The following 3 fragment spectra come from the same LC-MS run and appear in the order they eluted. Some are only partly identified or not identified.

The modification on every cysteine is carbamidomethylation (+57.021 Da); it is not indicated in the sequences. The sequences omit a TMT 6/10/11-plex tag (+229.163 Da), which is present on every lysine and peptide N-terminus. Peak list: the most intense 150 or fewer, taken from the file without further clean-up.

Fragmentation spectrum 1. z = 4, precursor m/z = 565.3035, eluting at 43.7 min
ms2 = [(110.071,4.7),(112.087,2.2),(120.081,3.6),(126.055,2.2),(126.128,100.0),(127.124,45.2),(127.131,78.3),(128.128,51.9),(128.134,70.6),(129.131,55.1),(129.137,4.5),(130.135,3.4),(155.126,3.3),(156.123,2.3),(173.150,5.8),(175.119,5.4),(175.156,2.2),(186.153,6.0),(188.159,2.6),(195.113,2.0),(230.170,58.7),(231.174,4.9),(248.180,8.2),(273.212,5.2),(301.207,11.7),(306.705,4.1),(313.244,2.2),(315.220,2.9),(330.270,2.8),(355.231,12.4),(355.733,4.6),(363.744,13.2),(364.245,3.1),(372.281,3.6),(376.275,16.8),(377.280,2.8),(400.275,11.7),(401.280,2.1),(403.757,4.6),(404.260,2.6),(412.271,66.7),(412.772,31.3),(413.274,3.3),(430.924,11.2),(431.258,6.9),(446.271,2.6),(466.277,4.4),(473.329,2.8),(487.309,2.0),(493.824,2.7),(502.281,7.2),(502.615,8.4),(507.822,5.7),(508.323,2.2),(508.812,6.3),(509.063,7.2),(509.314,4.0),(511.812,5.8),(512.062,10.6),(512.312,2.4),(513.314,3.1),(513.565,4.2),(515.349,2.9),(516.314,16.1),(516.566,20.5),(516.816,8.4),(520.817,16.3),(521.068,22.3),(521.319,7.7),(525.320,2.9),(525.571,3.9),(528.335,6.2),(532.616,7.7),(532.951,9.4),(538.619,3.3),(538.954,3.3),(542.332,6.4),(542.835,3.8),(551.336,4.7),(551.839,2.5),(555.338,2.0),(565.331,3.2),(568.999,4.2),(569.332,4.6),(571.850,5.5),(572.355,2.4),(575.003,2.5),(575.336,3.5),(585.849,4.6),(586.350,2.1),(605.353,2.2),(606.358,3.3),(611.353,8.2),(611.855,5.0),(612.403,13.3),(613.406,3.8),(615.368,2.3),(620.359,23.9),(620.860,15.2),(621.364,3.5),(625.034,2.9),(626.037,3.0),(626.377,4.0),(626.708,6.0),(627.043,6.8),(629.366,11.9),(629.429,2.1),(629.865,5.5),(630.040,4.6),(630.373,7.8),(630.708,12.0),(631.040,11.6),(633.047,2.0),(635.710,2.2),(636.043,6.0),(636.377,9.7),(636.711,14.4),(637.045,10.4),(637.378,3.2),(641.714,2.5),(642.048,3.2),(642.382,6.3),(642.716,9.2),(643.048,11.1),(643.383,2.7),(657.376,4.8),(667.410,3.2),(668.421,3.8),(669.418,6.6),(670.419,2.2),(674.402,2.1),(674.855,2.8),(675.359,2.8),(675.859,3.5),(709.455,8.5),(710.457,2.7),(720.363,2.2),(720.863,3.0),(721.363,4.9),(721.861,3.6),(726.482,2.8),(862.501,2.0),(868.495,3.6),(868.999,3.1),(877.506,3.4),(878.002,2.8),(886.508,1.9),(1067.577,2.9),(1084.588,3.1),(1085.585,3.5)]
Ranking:
1. AVQEKS[Phospho]SS[Phospho]PPPRK (uncertain, 60%)
2. AVQEKSS[Phospho]S[Phospho]PPPRK (outside chance, 30%)
3. AVQEKS[Phospho]S[Phospho]SPPPRK (outside chance, 5%)
Too few site-determining ions to place the modification firmly.
Taxon: Homo sapiens
Measured neutral mass: 2257.185 Da
Matched peaks for the leading candidate: 112.087: imm(R-NH3) | 126.128: reporter ion | 127.124: reporter ion | 127.131: reporter ion | 128.128: reporter ion | 128.134: reporter ion | 129.131: reporter ion | 129.137: reporter ion | 130.135: reporter ion | 230.170: cleaved tag | 231.174: cleaved tag isotope | 273.212: a(1) | 301.207: b(1) | 306.705: y(3)-NH3++ | 315.220: y(3)++ | 355.231: y(4)-NH3++ | 355.733: y(4)-NH3++ isotope | 363.744: y(4)++ | 364.245: y(4)++ isotope | 372.281: a(2) | 376.275: y(1) | 377.280: y(1) isotope | 400.275: b(2) | 401.280: b(2) isotope | 403.757: y(5)-NH3++ | 404.260: y(5)-NH3++ isotope | 412.271: y(5)++ | 412.772: y(5)++ isotope | 413.274: y(5)++ 2nd isotope | 507.822: b(5)++ | 508.323: b(5)++ isotope | 515.349: y(2)-NH3 | 528.335: b(3) | 542.332: b(6)-H3PO4++ | 542.835: b(6)-H3PO4++ isotope | 585.849: b(7)-H3PO4++ | 586.350: b(7)-H3PO4++ isotope | 612.403: y(3)-NH3 | 613.406: y(3)-NH3 isotope | 615.368: internal-QEK | 629.429: y(3) | 657.376: b(4) | 709.455: y(4)-NH3 | 710.457: y(4)-NH3 isotope | 726.482: y(4)

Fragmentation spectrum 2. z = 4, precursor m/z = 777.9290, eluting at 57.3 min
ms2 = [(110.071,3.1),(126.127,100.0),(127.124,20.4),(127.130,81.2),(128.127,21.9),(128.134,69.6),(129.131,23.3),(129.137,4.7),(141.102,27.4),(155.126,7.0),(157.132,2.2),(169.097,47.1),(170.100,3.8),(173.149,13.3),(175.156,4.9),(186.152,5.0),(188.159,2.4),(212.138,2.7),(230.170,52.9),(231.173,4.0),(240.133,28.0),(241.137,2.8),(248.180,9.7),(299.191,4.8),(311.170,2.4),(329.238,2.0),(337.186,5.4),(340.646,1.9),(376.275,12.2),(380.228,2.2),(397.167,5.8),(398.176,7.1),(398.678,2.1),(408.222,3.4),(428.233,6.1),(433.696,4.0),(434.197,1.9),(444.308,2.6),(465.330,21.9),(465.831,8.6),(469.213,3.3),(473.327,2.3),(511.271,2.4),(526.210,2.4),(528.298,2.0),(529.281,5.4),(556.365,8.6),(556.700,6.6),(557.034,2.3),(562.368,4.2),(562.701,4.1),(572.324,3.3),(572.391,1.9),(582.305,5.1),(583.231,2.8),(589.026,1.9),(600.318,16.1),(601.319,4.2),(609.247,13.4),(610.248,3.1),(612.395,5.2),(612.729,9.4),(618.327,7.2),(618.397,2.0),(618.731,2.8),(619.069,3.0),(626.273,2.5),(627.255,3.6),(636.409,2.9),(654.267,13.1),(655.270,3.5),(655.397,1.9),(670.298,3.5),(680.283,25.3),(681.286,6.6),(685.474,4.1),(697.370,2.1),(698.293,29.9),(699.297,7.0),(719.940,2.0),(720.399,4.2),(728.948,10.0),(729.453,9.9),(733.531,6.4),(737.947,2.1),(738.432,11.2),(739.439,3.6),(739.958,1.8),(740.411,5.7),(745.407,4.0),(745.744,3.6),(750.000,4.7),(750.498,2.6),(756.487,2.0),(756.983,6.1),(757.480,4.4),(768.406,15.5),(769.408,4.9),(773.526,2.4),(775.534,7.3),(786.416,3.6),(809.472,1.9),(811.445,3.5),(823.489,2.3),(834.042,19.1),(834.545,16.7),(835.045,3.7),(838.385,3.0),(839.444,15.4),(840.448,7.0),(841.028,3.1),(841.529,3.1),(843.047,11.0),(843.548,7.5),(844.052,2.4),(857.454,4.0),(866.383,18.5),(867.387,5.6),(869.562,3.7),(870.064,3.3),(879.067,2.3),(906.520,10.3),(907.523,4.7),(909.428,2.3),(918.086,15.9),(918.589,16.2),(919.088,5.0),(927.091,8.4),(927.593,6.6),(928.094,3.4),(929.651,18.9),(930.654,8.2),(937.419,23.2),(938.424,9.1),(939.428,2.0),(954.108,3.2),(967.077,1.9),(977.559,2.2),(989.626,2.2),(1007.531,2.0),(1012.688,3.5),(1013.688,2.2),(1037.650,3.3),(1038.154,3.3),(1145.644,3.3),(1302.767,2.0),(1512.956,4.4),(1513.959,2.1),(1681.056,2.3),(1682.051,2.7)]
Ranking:
1. S[Phospho]ETAPAAPAAPAPAEKT[Phospho]PVKK (secure, 99%)
Mods: phosphorylation on S1 and phosphorylation on T17
Elemental formula: C122[13C]16H232N28[15N]4O43P2
Calculated monoisotopic mass: 3107.6844 Da
Error: +0.8 ppm
Taxon: Homo sapiens
Measured neutral mass: 3107.687 Da
Matched peaks: 126.127: reporter ion | 127.124: reporter ion | 127.130: reporter ion | 128.127: reporter ion | 128.134: reporter ion | 129.131: reporter ion | 129.137: reporter ion | 230.170: cleaved tag | 231.173: cleaved tag isotope | 240.133: internal-APA | 241.137: internal-APA isotope | 311.170: internal-APAA | 337.186: internal-PAAP | 376.275: y(1) | 397.167: b(1) | 408.222: internal-PAAPA | 428.233: b(2)-H3PO4 | 465.330: y(4)++ | 465.831: y(4)++ isotope | 526.210: b(2) | 529.281: b(3)-H3PO4 | 589.026: y(9)+++ | 600.318: b(4)-H3PO4 | 601.319: b(4)-H3PO4 isotope | 609.247: b(3)-H2O | 610.248: b(3)-H2O isotope | 627.255: b(3) | 655.397: internal-PAEK | 670.298: a(4) | 680.283: b(4)-H2O | 681.286: b(4)-H2O isotope | 685.474: y(6)-H3PO4++ | 697.370: b(5)-H3PO4 | 698.293: b(4) | 699.297: b(4) isotope | 733.531: y(2) | 750.000: y(7)-H3PO4++ | 750.498: y(7)-H3PO4++ isotope | 768.406: b(6)-H3PO4 | 769.408: b(6)-H3PO4 isotope | 823.489: internal-PAPAEK | 834.042: y(9)-H3PO4++ | 834.545: y(9)-H3PO4++ isotope | 835.045: y(9)-H3PO4++ 2nd isotope | 838.385: a(6) | 839.444: b(7)-H3PO4 | 840.448: b(7)-H3PO4 isotope | 866.383: b(6) | 867.387: b(6) isotope | 869.562: y(10)-H3PO4++ | 870.064: y(10)-H3PO4++ isotope | 909.428: a(7) | 918.086: y(11)-H3PO4++ | 918.589: y(11)-H3PO4++ isotope | 919.088: y(11)-H3PO4++ 2nd isotope | 929.651: y(4) | 930.654: y(4) isotope | 937.419: b(7) | 938.424: b(7) isotope | 939.428: b(7) 2nd isotope | 967.077: y(11)++ | 1007.531: b(9)-H3PO4 | 1012.688: y(5)-H3PO4 | 1013.688: y(5)-H3PO4 isotope | 1037.650: y(14)-H3PO4++ | 1038.154: y(14)-H3PO4++ isotope

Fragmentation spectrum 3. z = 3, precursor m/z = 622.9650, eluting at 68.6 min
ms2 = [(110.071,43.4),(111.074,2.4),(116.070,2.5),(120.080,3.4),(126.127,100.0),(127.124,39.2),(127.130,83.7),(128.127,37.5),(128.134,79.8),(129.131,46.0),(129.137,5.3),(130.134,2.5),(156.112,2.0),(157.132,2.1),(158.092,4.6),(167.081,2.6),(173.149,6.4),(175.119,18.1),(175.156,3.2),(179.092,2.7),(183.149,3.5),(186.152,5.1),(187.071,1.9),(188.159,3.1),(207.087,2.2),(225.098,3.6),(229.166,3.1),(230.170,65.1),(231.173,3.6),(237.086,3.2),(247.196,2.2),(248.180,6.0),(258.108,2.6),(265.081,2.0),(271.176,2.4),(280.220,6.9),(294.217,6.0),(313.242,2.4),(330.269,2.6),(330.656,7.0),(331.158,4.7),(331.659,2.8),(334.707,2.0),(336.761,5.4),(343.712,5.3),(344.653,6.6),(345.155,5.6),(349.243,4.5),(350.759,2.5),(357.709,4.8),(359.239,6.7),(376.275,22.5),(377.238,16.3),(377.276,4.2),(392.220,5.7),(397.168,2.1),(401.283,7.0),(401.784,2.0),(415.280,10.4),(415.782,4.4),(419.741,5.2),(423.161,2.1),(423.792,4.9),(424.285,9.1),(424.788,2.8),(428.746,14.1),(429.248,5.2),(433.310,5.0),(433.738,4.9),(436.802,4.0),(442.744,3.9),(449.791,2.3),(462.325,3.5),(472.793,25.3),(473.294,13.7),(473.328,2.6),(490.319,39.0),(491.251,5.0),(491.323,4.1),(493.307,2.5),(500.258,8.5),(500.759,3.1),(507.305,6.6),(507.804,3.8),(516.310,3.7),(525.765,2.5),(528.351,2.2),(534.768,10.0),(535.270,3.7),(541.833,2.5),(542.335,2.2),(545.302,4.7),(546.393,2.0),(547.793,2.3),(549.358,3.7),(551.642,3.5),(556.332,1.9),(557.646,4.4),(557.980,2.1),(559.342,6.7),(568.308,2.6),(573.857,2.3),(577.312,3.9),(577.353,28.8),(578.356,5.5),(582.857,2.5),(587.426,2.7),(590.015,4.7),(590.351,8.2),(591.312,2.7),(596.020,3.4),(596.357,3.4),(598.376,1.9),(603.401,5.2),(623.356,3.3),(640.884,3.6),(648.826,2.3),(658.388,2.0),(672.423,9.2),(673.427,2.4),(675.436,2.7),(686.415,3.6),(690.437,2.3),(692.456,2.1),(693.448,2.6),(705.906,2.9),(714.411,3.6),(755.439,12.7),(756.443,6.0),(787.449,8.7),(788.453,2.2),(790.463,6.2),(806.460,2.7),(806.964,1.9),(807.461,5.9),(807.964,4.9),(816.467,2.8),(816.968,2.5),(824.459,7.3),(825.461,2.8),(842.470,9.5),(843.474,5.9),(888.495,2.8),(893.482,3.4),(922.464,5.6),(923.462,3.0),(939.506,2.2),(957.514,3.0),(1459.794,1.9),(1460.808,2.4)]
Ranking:
1. FLSHS[Phospho]TDS[Phospho]LNK (secure, 99%)
Mods: phosphorylation on S5 and phosphorylation on S8
Elemental formula: C70[13C]8H127N17[15N]2O29P2
Calculated monoisotopic mass: 1865.8731 Da
Error: +0.0 ppm
Taxon: Homo sapiens
Measured neutral mass: 1865.873 Da
Matched peaks: 110.071: imm(H) | 111.074: imm(H) isotope | 120.080: imm(F) | 126.127: reporter ion | 127.124: reporter ion | 127.130: reporter ion | 128.127: reporter ion | 128.134: reporter ion | 129.131: reporter ion | 129.137: reporter ion | 130.134: reporter ion | 230.170: cleaved tag | 231.173: cleaved tag isotope | 349.243: a(1) | 357.709: b(4)++ | 376.275: y(1) | 377.238: b(1) | 377.276: y(1) isotope | 392.220: b(5)-H3PO4++ | 442.744: b(6)-H3PO4++ | 462.325: a(2) | 490.319: b(2) | 491.323: b(2) isotope | 500.258: b(7)-H3PO4++ | 500.759: b(7)-H3PO4++ isotope | 549.358: a(3) | 559.342: b(3)-H2O | 577.353: b(3) | 578.356: b(3) isotope | 603.401: y(3) | 672.423: y(4)-H3PO4 | 673.427: y(4)-H3PO4 isotope | 686.415: a(4) | 714.411: b(4) | 787.449: y(5)-H3PO4 | 788.453: y(5)-H3PO4 isotope | 888.495: y(6)-H3PO4

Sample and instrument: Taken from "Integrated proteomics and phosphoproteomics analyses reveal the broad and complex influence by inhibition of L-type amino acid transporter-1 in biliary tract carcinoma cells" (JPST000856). The sample originates from Homo sapiens. Cleavage enzyme: trypsin. The measurements were made on Q Exactive.